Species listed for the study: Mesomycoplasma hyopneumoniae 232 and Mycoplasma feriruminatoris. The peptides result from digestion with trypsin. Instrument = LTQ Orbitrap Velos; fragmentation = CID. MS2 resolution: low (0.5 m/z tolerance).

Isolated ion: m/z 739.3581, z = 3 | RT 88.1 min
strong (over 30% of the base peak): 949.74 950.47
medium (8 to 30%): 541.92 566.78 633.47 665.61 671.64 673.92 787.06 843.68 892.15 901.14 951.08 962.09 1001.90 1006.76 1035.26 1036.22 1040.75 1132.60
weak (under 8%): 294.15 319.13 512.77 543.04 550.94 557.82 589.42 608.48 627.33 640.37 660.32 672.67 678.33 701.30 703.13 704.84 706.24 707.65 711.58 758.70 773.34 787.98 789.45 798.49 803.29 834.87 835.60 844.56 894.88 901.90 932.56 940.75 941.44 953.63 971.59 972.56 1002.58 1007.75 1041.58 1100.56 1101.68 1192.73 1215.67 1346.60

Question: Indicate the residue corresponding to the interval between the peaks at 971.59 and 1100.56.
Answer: Gap of 128.97 observed, consistent with residue mass 129.04 for glutamate (E).

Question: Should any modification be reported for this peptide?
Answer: No, nothing to report.

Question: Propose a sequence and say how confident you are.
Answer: FGNPDILIMDEPTNHLDFK
Match confidence: 0.99

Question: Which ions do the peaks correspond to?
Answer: y2 at 294.15 | b3 at 319.13 | y9-H2O++ at 541.92 | y9++ at 550.94 | y10++ at 608.48 | b6-NH3 at 627.33 | y16+++ at 633.47 | y17+++ or b12++ at 671.64 | y11++ at 673.92 | y6 at 773.34 | y13++ at 787.06 | y14++ at 843.68 | y15-H2O++ at 892.15 | y15++ at 901.14 | y16++ at 949.74 | b17++ at 962.09 | y8 at 971.59 | y8 13C at 972.56 | y17++ at 1006.76 | y18++ at 1035.26 | y9 at 1100.56 | y10 at 1215.67 | y11 at 1346.60